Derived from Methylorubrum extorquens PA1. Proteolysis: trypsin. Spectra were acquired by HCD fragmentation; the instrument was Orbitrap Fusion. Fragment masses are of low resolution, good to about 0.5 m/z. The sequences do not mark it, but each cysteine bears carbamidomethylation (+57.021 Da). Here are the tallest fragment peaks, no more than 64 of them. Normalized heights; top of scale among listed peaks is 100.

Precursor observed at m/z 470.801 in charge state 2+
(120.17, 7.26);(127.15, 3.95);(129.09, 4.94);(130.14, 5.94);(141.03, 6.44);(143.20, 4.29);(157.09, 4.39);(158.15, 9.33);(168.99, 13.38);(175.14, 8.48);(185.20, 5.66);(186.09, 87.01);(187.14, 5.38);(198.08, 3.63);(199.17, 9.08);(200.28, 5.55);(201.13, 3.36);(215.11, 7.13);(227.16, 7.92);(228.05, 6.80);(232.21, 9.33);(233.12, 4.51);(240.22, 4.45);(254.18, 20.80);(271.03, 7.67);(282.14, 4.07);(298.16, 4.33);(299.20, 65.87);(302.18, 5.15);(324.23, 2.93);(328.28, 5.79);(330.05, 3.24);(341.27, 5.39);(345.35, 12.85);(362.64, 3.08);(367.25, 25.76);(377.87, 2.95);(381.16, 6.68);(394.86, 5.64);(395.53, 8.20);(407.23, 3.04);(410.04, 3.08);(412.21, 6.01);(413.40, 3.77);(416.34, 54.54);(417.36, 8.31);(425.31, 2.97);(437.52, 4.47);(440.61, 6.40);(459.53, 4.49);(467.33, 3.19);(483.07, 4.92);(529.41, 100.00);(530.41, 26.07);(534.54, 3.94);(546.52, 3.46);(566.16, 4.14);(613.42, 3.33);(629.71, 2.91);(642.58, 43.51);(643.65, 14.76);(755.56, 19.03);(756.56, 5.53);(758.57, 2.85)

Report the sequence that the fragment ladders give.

Precursor m/z = 470.801, charge = 2+, neutral mass = 939.587 Da.

For the y series, read from the C-terminus and start from water plus a proton (19.018):
y1 175.14: +156.12 = R
y2 232.21: +57.07 = G
y3 345.35: +113.14 = L/I
y4 416.34: +70.99 = A
y5 529.41: +113.07 = L/I
y6 642.58: +113.17 = L/I
y7 755.56: +112.98 = L/I
Beyond the last y ion, up to the whole peptide (MH+): 185.03 = maybe A + N, or G + K/Q; order not shown

Starting from a proton (1.007), the b series reads from the N-terminus:
b2 186.09: +185.08 = maybe A + N, or G + K/Q; order not shown
b3 299.20: +113.11 = L/I

That gives (185.08 Da)LLLALGR; these steps do not settle the rest. L is written for L/I.

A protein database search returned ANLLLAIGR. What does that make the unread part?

185.08 = AN (calculated 185.080)
The whole peptide comes to 939.587 Da, against 939.587 measured.

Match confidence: very high
What each peak is: [(175.14, "y1"), (232.21, "y2"), (345.35, "y3"), (416.34, "y4"), (529.41, "y5"), (642.58, "y6"), (755.56, "y7"), (186.09, "b2"), (299.20, "b3"), (328.28, "y3-NH3"), (168.99, "b2-NH3"), (282.14, "b3-NH3"), (158.15, "a2 or y1-NH3"), (417.36, "y4 isotope"), (530.41, "y5 isotope"), (643.65, "y6 isotope"), (756.56, "y7 isotope")]